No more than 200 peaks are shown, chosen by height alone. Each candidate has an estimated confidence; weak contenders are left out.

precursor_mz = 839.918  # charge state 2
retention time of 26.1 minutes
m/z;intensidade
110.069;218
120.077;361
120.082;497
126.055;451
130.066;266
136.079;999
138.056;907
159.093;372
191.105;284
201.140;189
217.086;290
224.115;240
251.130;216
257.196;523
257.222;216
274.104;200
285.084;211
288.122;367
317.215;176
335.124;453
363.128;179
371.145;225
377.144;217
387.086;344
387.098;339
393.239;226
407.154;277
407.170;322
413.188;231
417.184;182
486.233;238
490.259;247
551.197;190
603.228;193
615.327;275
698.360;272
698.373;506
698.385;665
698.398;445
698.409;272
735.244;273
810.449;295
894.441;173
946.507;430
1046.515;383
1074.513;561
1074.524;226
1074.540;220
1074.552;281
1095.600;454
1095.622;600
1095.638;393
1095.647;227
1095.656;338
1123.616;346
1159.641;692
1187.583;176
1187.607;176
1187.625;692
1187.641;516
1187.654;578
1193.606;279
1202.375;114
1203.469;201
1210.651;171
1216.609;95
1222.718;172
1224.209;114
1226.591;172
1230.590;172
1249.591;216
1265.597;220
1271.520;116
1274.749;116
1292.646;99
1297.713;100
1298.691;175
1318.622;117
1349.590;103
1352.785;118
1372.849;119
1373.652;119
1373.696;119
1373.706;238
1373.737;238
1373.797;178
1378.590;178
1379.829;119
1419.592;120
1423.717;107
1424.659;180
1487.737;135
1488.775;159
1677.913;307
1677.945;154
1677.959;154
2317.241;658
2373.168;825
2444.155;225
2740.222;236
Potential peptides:
  VDDRLVTM[Oxidation]QIWDTA (confidence 90%)
Matched intensity: 11%
Bond coverage: 6 of 13
Organism: Homo sapiens
Neutral mass: 1677.821 Da
Stretches of unproven order: V1-R4, L5-V6, T7-Q9, T13-A14
Labelled peaks: 191.105 -> y(2), 1193.606 -> y(10), 486.233 -> b(4), 698.385 -> b(6), 1074.524 -> b(9), 1187.607 -> b(10), 1373.696 -> b(11), 288.122 -> y(3)-H2O, 1123.616 -> b(10)-CH4SO, 159.093 -> imm(W)

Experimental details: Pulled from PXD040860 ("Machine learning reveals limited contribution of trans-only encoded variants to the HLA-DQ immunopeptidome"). In terms of species, the sample is from Homo sapiens. Digestion enzyme: none used. Source instrument: TripleTOF 5600.